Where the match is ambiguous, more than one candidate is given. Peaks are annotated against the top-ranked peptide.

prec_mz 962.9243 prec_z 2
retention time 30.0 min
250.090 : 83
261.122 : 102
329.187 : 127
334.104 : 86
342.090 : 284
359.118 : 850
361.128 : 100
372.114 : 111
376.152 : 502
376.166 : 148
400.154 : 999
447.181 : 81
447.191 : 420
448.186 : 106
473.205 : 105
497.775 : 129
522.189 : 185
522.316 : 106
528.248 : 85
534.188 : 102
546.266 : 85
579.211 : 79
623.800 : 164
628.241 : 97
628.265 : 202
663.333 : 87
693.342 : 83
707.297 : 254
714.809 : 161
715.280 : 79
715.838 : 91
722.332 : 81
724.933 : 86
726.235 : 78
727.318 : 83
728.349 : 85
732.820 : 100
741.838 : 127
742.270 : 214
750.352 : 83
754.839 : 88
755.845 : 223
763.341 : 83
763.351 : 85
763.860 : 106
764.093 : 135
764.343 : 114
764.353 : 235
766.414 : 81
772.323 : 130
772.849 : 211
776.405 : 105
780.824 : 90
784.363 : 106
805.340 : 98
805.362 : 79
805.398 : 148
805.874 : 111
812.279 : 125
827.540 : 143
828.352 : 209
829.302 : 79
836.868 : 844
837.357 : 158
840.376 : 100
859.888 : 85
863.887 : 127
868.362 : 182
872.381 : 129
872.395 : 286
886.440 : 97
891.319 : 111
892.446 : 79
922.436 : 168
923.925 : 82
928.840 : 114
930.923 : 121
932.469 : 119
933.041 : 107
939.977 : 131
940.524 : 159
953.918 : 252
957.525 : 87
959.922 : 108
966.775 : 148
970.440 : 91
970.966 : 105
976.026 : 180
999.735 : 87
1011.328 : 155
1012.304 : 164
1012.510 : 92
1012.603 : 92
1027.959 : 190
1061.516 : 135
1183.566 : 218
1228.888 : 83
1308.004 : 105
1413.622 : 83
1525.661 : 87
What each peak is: 342.090 (b3-NH3), 359.118 (b3), 376.152 (int. DLM(ox)), 400.154 (y3), 447.191 (int. DLM(ox)A), 522.189 (b4), 628.265 (y5), 663.333 (y6-CH4SO), 742.270 (b6), 754.839 (b13-NH3++), 763.351 (b13++), 812.279 (b7-NH3), 828.352 (b14-NH3++), 829.302 (b7), 836.868 (b14++), 872.381 (b15++), 930.923 (parent-CH4SO++), 953.918 (parent-H2O++)
Assignment: DNEYGYSNRVVDLM(ox)AY
Confidence: confident
Could also be: none
Mods: oxidation on M14
Chemical formula: C83H121N21O30S
Calculated monoisotopic mass: 1923.8309 Da
Error: +1.6 ppm
Explained intensity: 37%
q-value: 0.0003
Stretches of unproven order: D1-E3, G5-Y6, N8-V11, D12-L13

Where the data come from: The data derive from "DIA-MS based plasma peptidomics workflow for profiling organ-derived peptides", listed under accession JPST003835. The sample under study is from Mus musculus. Experimental condition: material: muscle; extract: endogenous peptide extract. Was there a digestion step? No, the peptides were measured without protease treatment. The measurements were made on timsTOF HT.